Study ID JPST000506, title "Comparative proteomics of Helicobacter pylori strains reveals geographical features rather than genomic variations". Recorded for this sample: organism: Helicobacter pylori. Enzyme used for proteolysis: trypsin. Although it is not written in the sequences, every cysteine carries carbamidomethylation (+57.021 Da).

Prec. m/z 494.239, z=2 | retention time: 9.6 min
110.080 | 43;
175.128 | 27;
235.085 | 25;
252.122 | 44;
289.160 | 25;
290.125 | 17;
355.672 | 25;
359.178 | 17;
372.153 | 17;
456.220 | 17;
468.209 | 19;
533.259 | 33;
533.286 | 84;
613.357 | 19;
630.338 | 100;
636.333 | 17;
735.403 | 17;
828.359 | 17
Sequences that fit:
#1 ENNPPFNR 90%
Modifications: none; Calculated monoisotopic mass: 986.4570 Da; Explained intensity: 37%; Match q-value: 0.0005; Stretches of unproven order: E1-N3, P5-F6, N7-R8
Fragment assignments:
m/z 289.16: y2
m/z 533.29: y4
m/z 630.34: y5